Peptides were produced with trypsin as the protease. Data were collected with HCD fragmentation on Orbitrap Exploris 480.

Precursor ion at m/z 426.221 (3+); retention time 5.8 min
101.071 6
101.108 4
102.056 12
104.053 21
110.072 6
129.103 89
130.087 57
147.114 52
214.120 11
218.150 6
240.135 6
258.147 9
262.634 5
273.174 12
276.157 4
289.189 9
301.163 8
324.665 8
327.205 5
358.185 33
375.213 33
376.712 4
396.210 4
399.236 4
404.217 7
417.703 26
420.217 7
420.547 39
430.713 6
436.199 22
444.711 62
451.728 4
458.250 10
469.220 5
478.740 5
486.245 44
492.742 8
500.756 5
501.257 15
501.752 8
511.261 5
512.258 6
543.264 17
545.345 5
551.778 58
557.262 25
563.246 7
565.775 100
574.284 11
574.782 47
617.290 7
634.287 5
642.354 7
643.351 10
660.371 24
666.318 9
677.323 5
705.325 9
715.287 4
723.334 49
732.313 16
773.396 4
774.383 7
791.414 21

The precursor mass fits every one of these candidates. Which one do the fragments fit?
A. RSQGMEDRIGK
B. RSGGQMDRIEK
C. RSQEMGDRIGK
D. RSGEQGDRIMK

Choice B, RSGGQMDRIEK. Matched b and y fragment ions: 2 for A, 15 for B, 2 for C and 3 for D.

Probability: 99%
Labelled peaks:
- 101.071: Imm-Q
- 101.108: Imm-K
- 102.056: Imm-E
- 104.053: Imm-M
- 129.103: y1-H2O
- 130.087: y1-NH3
- 147.114: y1
- 258.147: y2-H2O
- 273.174: y4++
- 276.157: y2
- 301.163: b3
- 358.185: b4
- 396.210: y6++
- 399.236: RIE internal
- 420.217: parent-H2O+++
- 420.547: parent-NH3+++
- 436.199: b8-NH3++
- 444.711: b8++
- 451.728: y7-NH3++
- 458.250: a5
- 469.220: b5-NH3
- 486.245: b5
- 492.742: b9-NH3++
- 501.257: b9++
- 545.345: y4
- 557.262: b10-NH3++
- 565.775: b10++
- 617.290: b6
- 642.354: y5-H2O
- 643.351: y5-NH3
- 660.371: y5
- 715.287: b7-NH3
- 732.313: b7
- 773.396: y6-H2O
- 774.383: y6-NH3
- 791.414: y6